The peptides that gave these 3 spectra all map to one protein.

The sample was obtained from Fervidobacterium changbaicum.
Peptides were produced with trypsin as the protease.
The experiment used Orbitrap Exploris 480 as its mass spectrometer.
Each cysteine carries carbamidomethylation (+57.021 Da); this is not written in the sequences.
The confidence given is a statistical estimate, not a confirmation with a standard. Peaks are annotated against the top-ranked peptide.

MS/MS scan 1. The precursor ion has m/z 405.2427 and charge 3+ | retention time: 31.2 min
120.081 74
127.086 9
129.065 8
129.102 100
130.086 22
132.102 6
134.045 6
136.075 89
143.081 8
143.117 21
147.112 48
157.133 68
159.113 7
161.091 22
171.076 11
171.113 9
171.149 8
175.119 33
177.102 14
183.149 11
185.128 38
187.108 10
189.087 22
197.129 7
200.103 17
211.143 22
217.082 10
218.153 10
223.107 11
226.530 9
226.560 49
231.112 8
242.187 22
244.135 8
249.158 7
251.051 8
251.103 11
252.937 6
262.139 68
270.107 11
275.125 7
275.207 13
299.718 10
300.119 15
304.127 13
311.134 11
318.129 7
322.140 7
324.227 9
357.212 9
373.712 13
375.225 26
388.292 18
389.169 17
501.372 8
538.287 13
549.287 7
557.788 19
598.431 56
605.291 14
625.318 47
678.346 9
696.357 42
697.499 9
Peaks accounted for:
y1 147.112
y2 275.207
y3 388.292
y4 501.372
y5 598.431
y5++ 299.718
y6 697.499
b2 189.087
b3 318.129
b4 389.169
y1-H2O 129.102
y1-NH3 130.086
b2-H2O 171.076
b3-H2O 300.119
a2 161.091
int(PIL) 324.227
Sequences that fit:
- TSEAQVPILKK 99%

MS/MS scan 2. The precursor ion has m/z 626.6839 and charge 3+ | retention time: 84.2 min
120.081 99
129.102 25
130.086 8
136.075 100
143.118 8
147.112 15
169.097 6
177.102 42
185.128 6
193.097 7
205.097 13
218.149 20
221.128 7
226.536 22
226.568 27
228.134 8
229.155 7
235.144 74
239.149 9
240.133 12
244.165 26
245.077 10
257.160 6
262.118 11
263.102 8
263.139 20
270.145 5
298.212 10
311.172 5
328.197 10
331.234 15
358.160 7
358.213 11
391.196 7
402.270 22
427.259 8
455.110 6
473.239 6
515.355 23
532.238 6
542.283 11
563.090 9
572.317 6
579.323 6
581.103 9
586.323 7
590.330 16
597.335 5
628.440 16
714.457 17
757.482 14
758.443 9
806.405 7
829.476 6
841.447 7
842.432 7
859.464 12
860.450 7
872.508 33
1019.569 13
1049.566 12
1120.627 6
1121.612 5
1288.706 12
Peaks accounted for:
y1 147.112
y2 218.149
y3 331.234
y4 402.270
y5 515.355
y6 628.440
y7 757.482
y8 872.508
y9 1019.569
y10 1120.627
y12 1288.706
b2 263.139
b3 391.196
b5 590.330
b8 859.464
y1-H2O 129.102
y1-NH3 130.086
b5-H2O 572.317
b8-H2O 841.447
b8-NH3 842.432
a2 235.144
int(AP) 169.097
int(IA) 185.128
int(VQ) 228.134
int(APA) 240.133
int(DE) 245.077
int(QK) 257.160
int(FD) 263.102
int(PAT) 270.145
int(LIA) 298.212
int(QKA) 328.197
int(DEL) 358.160
int(PATFD) 532.238
immonium F 120.081
immonium Y 136.075
Sequences that fit:
- YVQKAPATFDELIALAK 99%

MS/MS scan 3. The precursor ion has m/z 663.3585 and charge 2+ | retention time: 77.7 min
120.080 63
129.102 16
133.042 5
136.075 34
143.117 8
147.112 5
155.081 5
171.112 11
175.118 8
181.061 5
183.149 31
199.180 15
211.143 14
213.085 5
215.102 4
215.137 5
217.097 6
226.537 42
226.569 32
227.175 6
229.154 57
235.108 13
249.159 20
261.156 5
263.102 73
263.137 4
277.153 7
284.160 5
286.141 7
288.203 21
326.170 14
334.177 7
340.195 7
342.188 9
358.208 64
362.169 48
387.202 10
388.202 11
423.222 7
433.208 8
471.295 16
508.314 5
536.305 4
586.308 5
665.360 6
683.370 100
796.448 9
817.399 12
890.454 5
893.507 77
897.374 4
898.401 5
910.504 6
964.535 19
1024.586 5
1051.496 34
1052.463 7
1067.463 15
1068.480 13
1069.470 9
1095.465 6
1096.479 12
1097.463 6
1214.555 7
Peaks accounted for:
y1 147.112
y3 261.156
y4 358.208
y5 471.295
y6 586.308
y7 683.370
y7++ 342.188
y8 796.448
y9 893.507
y10 964.535
b2 263.102
b3 362.169
b4 433.208
y1-H2O 129.102
y4-H2O 340.195
y7-H2O 665.360
a2 235.108
a3 334.177
int(VA-CO) 143.117
int(PG) 155.081
int(VA) 171.112
int(PI-CO) 183.149
int(PI) 211.143
int(PD) 213.085
int(DV) 215.102
int(DVA) 286.141
int(IPD) 326.170
int(PIPD) 423.222
int(PIPDL) 536.305
immonium F 120.080
Sequences that fit:
- FDVAPIPDLPGGK 99%

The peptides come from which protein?
Maltose ABC transporter substrate-binding protein (CBS1_02385, A0ABX5QQG3).

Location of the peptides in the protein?
TSEAQVPILKK (28-38), YVQKAPATFDELIALAK (137-153), FDVAPIPDLPGGK (262-274).

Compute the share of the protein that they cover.
Coverage 10% (41/395 residues).